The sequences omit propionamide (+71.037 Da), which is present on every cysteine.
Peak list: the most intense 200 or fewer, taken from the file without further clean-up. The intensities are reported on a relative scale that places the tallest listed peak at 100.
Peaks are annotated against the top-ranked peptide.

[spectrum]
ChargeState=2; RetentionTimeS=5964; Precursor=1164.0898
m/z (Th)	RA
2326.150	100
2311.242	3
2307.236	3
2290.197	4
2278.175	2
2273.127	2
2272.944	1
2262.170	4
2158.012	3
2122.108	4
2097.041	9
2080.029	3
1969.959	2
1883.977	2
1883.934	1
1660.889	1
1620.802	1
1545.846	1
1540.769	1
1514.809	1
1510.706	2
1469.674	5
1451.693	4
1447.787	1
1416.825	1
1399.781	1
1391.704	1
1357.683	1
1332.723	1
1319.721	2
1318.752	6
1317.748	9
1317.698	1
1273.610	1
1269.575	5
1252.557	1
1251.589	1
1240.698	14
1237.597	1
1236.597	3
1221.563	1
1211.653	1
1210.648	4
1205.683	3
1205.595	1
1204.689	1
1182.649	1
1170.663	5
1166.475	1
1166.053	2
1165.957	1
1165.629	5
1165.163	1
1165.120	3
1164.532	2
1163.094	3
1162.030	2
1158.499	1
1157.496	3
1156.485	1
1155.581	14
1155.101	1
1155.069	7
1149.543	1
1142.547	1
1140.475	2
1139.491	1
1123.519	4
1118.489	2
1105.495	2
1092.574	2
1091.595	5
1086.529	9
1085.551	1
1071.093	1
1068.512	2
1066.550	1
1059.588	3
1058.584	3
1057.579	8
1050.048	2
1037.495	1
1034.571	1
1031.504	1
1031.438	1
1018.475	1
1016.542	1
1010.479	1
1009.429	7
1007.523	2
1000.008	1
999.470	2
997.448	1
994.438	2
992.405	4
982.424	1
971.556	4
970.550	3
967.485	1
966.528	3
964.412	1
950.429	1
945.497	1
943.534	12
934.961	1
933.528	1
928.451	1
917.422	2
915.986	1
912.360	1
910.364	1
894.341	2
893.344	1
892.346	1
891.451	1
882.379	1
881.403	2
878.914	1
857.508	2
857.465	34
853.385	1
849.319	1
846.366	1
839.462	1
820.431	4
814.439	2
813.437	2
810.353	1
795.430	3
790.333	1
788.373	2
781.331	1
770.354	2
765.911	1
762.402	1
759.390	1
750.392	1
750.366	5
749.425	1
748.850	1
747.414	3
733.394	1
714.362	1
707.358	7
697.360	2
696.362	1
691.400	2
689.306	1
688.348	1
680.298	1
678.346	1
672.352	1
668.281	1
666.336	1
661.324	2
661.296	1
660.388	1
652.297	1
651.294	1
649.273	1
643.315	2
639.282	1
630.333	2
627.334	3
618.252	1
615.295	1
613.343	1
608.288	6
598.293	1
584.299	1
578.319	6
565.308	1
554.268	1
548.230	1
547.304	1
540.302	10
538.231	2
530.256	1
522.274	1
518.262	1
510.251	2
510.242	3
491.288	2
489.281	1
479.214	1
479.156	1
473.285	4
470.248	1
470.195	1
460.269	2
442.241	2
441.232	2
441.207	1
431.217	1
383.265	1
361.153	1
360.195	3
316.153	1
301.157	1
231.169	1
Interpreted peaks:
ion	m/z
b3	316.153
b4	479.214
b5-18	548.230
y6	608.288
b6-18	661.324
y7	707.358
b7	750.366
y8	820.431
b8	881.403
y18-18^2	915.986
y9	933.528
y10	1034.571
y11	1091.595
b10-18	1105.495
b10	1123.519
prec-18^2	1155.101
prec-17^2	1155.581
y12	1204.689
b11	1236.597
b11 isotope	1237.597
y13	1332.723
Candidates, best first: {"DSIYSLAMNQLGTIIVSGSTEK": 0.90}
PTMs: none; Monoisotopic mass: 2326.1726 Da; Intensity explained: 11%; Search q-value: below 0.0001; Source protein: WD repeat-containing protein 48 (WDR48, Q8TAF3); Species: Homo sapiens
Probably mixed in: GM[Oxidation]YGIENEVFLSLPCILNAR [z=2] - y4 473.285, b5 538.231, y7 857.465, b8 910.364, y8 970.550, b9 1009.429, y9 1057.579, y10 1170.663, b11 1269.575, y13 1545.846, y18 2122.108

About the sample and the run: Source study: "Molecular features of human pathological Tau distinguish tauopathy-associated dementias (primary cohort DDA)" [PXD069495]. Sampled organism(s): Homo sapiens. Sample details: material: cerebral cortex; clinical group: Alzheimer disease; extract: sarkosyl-insoluble fraction. Proteins were subjected to digestion with trypsin. Instrument = timsTOF Pro.